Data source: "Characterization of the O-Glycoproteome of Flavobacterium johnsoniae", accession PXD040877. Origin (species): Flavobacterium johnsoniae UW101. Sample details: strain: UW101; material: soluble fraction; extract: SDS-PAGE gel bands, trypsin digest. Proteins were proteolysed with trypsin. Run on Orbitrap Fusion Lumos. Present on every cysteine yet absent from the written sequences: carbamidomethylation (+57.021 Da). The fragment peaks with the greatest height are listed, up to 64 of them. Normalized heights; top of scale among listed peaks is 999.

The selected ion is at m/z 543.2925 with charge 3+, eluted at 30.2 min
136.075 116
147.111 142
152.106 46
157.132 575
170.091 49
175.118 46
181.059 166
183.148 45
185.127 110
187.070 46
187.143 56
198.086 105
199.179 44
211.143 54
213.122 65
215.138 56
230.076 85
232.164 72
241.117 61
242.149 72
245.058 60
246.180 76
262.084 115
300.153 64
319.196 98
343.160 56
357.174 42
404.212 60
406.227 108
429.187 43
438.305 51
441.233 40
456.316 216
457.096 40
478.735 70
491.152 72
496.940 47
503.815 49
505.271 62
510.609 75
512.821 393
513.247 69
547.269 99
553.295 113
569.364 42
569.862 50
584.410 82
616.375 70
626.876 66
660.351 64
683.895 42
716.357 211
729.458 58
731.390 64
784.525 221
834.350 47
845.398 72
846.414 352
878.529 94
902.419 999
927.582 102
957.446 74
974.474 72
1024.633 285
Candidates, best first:
  NM(ox)NDLPE(me)SIKPIVK 90%
Mods: oxidation on M2 and methylation on E7
Chemical formula: C71H122N18O23S
Theoretical neutral mass: 1626.8651 Da
Intensity explained: 31%
Backbone bonds with an ion: 10 of 13
Protein's organism: Flavobacterium johnsoniae
Measured neutral mass: 1626.856 Da
Order not fixed by the main ion series: N1-M2, S8-I9, P11-I12
Ion assignments:
136.075 116 ?
147.111 142 y1
152.106 46 ?
157.132 575 ?
170.091 49 ?
175.118 46 ?
181.059 166 ?
183.148 45 ?
185.127 110 ?
187.070 46 ?
187.143 56 ?
198.086 105 b2-CH4SO
199.179 44 ?
211.143 54 ?
213.122 65 ?
215.138 56 ?
230.076 85 ?
232.164 72 ?
241.117 61 ?
242.149 72 ?
245.058 60 b2-NH3
246.180 76 y2
262.084 115 b2
300.153 64 ?
319.196 98 ?
343.160 56 NDL internal
357.174 42 ?
404.212 60 ?
406.227 108 ?
429.187 43 ?
438.305 51 y4-H2O
441.233 40 LPE(me)S internal
456.316 216 y4
457.096 40 ?
478.735 70 ?
491.152 72 b4
496.940 47 ?
503.815 49 y9-H2O++
505.271 62 ?
510.609 75 ?
512.821 393 y9++
513.247 69 ?
547.269 99 ?
553.295 113 ?
569.364 42 y10++
569.862 50 y10++ isotope
584.410 82 y5
616.375 70 ?
626.876 66 y11++
660.351 64 ?
683.895 42 y12++
716.357 211 ?
729.458 58 ?
731.390 64 ?
784.525 221 y7
834.350 47 ?
845.398 72 ?
846.414 352 ?
878.529 94 ?
902.419 999 ?
927.582 102 y8
957.446 74 ?
974.474 72 ?
1024.633 285 y9